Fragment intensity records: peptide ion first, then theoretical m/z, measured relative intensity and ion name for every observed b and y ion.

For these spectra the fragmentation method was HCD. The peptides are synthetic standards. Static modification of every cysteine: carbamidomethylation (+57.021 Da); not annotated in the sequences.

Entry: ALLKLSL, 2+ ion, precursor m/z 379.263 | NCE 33
132.102[29.0] y1
185.128[53.0] b2
219.134[40.0] y2
332.218[21.0] y3
343.744[3.0] y6^2
460.313[93.0] y4
539.392[9.0] b5
573.397[100.0] y5
626.424[6.0] b6
686.481[5.0] y6

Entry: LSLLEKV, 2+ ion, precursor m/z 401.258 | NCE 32
118.086[8.2] y1
201.123[75.5] b2
246.181[100.0] y2
301.200[3.1] y5^2
314.207[34.7] b3
375.224[47.9] y3
488.308[51.0] y4
601.392[39.8] y5
688.424[63.3] y6

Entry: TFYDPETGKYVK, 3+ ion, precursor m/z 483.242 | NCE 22
249.123[18.0] b2
461.256[41.0] y8^2
518.769[10.0] y9^2
527.214[2.0] b4
600.301[100.0] y10^2
673.835[11.0] y11^2
695.409[2.0] y6
921.504[6.0] y8